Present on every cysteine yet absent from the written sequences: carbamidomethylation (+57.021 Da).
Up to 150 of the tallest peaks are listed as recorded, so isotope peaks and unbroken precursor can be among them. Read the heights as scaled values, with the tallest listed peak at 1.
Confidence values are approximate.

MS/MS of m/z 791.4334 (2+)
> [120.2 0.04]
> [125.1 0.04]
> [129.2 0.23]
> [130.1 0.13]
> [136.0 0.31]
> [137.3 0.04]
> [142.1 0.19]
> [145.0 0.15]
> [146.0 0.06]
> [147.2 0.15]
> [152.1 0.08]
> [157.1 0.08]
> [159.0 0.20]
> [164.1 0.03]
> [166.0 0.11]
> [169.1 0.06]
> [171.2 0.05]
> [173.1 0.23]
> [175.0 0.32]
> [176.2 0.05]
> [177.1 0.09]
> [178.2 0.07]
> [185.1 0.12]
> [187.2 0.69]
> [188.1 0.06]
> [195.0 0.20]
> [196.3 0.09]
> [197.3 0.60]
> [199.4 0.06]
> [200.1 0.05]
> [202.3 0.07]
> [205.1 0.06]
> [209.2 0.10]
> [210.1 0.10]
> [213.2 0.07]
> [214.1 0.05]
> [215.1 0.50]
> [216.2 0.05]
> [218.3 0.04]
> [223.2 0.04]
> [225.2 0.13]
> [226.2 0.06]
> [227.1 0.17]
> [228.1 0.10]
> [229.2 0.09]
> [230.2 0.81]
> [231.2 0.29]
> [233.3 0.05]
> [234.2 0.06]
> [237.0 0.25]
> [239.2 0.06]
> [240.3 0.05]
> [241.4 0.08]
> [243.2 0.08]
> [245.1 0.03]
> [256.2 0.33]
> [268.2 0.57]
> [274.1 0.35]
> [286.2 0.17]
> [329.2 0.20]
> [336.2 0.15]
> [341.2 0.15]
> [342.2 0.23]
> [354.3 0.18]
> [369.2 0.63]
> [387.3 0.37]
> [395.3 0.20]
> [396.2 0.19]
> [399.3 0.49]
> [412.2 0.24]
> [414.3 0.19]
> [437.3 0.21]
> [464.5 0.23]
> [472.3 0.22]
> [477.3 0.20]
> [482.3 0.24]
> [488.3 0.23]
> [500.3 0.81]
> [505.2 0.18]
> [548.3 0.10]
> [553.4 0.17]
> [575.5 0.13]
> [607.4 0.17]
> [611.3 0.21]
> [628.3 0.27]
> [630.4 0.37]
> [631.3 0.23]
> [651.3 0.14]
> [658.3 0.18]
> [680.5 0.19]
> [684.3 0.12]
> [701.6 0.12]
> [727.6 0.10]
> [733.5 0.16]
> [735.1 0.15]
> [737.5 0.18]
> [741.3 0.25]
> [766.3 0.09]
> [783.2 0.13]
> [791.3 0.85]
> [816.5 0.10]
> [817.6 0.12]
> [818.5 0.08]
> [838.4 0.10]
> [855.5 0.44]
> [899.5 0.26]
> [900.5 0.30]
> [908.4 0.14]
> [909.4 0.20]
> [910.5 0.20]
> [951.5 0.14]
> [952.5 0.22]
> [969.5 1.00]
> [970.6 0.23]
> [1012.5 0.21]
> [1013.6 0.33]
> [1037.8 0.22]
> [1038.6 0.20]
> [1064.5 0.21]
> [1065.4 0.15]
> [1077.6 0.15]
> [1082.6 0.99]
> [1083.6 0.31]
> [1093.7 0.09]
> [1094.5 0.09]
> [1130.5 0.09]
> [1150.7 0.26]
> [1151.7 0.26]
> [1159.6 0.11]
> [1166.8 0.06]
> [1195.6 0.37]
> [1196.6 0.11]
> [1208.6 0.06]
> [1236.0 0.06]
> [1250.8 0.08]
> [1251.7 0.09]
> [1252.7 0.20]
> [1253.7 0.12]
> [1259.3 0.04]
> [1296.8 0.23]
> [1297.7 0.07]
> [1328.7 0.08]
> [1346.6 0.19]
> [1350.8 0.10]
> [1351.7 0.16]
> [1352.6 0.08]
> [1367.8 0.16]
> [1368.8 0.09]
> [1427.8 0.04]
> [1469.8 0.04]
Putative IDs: {"ITATLLNNLQTHDK": "very high, 99%"}
Mods: none
Formula: C68H116N20O23
Calculated mass: 1580.8522 Da
Bond coverage: 10 of 13
Organism: Mycolicibacterium smegmatis
Observed mass: 1580.852 Da
Residues whose order the peaks leave open: Q10-T11, H12-D13
Peak labels: y1-H2O+ (129.2); y1+ (147.2); a2+ (187.2); b2+ (215.1); y2-NH3+ (245.1); b3-H2O+ (268.2); b3+ (286.2); b4-H2O+ (369.2); b4+ (387.3); y3+ (399.3); a5+ (472.3); y4-H2O+ or b5-H2O+ (482.3); b5+ or y4+ (500.3); y5-NH3+ (611.3); y5+ (628.3); y13++ (735.1); y6+ (741.3); y7+ (855.5); y8-H2O+ (951.5); y8-NH3+ (952.5); y8+ (969.5); y8+ M+1 (970.6); y9+ or b10+ (1082.6); b11-NH3+ (1166.8); y10+ (1195.6); y10+ M+1 (1196.6); y11+ (1296.8); y11+ M+1 (1297.7); y12+ (1367.8); y12+ M+1 (1368.8)

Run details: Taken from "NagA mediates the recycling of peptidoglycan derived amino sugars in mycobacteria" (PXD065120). The analysed material came from Mycolicibacterium smegmatis. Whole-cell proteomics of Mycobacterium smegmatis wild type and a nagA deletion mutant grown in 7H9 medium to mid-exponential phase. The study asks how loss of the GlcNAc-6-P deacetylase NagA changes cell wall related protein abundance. Recorded for this sample: material: whole cells; medium: Middlebrook 7H9; time: mid-exponential phase (OD600 0.8); genotype: nagA deletion mutant. Digest: trypsin. MS used: Orbitrap Fusion. Fragment m/z values are accurate only to about 0.5.